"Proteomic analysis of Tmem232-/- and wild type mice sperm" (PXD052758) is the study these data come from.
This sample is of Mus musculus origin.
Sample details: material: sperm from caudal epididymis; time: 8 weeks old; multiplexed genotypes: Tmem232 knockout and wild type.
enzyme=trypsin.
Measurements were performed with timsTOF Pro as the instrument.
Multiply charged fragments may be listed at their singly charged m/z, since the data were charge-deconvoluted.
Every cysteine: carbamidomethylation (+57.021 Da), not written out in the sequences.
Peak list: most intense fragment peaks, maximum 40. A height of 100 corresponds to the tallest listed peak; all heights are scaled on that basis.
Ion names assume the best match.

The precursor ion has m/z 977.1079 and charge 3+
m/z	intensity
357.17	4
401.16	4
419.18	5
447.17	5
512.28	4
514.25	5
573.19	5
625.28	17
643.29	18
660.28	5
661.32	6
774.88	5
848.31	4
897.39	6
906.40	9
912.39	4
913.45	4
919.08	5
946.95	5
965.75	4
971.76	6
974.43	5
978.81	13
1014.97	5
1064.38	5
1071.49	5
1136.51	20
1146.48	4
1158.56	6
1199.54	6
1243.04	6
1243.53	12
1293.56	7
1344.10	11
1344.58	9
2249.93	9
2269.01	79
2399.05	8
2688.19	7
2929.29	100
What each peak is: internal TTSE at 419.18 | y4 at 512.28 | b5-18 at 514.25 | b6-18 at 643.29 | b6 at 661.32 | y17^2 at 906.40 | y23^2 at 1199.54 | y24^2 at 1243.04 | y25^2 at 1293.56 | y26^2 at 1344.10 | y22 at 2269.01 | prec at 2929.29
ID: EITTSEPGSSEMGASDQLDPQEGAHVEK
Probability correct: 90%
Modified residues: none | Calculated mass: 2928.2931 Da | Mass error: +3.0 ppm | Protein match: Golgi-specific brefeldin A-resistance guanine nucleotide exchange factor 1 (Gbf1, Q6DFZ1) | Species: Mus musculus | Stretches of unproven order: E1-I2, P7-E11, M12-A24, H25-K28